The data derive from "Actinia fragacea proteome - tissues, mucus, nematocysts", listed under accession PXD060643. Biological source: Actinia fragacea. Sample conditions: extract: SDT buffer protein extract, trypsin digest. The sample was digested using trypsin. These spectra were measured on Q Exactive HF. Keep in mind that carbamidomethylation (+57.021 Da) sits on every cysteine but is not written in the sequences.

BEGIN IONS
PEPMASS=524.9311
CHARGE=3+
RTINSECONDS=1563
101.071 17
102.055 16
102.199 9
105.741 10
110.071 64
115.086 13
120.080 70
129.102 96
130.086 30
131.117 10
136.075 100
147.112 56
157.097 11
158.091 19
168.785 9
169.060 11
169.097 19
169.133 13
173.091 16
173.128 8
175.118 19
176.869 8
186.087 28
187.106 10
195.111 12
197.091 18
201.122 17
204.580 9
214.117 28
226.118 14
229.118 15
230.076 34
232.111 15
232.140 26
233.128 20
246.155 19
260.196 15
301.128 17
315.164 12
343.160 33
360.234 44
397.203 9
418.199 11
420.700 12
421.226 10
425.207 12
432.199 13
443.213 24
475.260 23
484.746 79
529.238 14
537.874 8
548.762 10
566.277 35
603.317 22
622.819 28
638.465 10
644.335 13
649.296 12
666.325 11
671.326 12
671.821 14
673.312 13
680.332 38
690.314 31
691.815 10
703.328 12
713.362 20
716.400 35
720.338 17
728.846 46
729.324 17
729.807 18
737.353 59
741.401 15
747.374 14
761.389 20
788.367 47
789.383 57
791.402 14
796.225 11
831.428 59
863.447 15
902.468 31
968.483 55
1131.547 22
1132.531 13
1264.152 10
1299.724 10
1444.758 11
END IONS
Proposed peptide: VNDLYHDLQDGRK
Conf.: 99%
Elemental formula: C67H105N21O23 | Calculated mass: 1571.7692 Da | Error: +1.4 ppm | Explained intensity: 53% | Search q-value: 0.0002 | Precursor neutral mass: 1571.771 Da
Assignments: y1 = 147.112, y3 = 360.234, y4 = 475.260, y5 = 603.317, y6 = 716.400, y7 = 831.428, y8 = 968.483, y8²⁺ = 484.746, y9 = 1131.547, y9²⁺ = 566.277, y10²⁺ = 622.819, y11²⁺ = 680.332, y12²⁺ = 737.353, b2 = 214.117, y1-H2O = 129.102, y1-NH3 = 130.086, y11-H2O²⁺ = 671.326, y11-NH3²⁺ = 671.821, y12-NH3²⁺ = 728.846, b2-NH3 = 197.091, internal DL-CO = 201.122, internal DL = 229.118, internal ND = 230.076, internal YH = 301.128, internal NDL = 343.160, internal DLYH = 529.238, imm Q = 101.071, imm H = 110.071, imm Y = 136.075